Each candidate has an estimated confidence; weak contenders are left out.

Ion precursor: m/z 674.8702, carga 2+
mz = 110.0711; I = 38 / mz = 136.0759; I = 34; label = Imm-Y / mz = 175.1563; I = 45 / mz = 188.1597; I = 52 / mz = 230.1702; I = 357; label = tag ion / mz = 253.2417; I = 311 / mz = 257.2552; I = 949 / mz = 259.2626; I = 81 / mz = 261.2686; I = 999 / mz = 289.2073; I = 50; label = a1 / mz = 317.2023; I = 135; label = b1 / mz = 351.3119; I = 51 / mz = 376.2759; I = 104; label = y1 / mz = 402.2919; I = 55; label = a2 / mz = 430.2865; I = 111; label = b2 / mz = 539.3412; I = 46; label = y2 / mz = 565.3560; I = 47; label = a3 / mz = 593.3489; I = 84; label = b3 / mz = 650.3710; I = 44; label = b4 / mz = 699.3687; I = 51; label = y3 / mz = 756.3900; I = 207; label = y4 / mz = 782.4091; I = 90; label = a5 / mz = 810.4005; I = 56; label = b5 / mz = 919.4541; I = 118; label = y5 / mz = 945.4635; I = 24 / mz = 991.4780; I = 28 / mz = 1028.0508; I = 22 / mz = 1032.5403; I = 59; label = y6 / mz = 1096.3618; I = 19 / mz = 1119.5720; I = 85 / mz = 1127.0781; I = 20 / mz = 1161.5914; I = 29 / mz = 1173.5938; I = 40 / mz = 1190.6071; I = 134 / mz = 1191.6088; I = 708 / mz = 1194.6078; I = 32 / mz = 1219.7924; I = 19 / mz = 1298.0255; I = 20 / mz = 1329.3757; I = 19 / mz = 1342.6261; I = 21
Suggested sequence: (tmt)-SLYGC(cam)YK(tmt) (0.99)
Mods: a TMT 6/10/11-plex tag on the N-terminus, carbamidomethylation on C5 and a TMT 6/10/11-plex tag on K7
Calculated mass: 1347.7263 Da
Precursor error: -0.3 ppm
Termini: one end was not made by the enzyme

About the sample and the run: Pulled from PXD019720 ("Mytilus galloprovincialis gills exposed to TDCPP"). Sample source (organism): Mytilus galloprovincialis. Sample details: run type: fraction series; material: gills; mixed conditions: control, solvent control (acetone) and TDCPP 10 µg/L at 7 and 28 days; extract: high pH reversed-phase peptide fraction; fraction: fraction 6. Peptides were produced with trypsin as the protease. Run on LTQ Orbitrap Elite.